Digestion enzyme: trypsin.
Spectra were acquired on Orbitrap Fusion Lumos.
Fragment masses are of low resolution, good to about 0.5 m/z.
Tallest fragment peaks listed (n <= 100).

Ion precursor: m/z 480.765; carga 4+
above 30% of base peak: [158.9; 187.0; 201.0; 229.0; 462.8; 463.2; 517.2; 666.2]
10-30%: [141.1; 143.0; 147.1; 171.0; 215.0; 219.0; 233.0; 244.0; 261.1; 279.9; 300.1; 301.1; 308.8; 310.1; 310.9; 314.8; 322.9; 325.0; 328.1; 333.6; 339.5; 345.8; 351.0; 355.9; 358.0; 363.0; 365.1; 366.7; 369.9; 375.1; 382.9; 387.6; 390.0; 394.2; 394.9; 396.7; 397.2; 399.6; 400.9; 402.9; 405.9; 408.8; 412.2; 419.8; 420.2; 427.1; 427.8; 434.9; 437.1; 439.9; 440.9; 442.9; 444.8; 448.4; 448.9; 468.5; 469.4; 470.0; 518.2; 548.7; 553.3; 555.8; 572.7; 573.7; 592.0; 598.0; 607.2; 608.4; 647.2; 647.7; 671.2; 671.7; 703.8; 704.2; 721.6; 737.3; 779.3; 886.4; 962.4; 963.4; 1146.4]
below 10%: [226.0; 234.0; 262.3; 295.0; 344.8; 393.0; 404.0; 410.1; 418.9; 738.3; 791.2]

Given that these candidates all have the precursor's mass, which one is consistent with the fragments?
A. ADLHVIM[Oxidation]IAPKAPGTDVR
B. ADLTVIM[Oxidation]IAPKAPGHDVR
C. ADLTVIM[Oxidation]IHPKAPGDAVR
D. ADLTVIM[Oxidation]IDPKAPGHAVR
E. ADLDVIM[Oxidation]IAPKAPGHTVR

Answer: E
How many b and y ions match? 9 for A, 5 for B, 8 for C, 6 for D and 17 for E.

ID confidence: very strong, 99%
Peaks accounted for:
m/z 375.1: y3 +TVR
m/z 666.2: y6 +PGH
m/z 737.3: y7 +A
m/z 962.4: y9 +PK
m/z 517.2: y10 2+ +A
m/z 573.7: y11 2+ +I
m/z 703.8: y13 2+ +IM[Oxidation]
m/z 187.0: b2 +AD
m/z 300.1: b3 +L
m/z 158.9: a2
m/z 738.3: y7 M+1
m/z 963.4: y9 M+1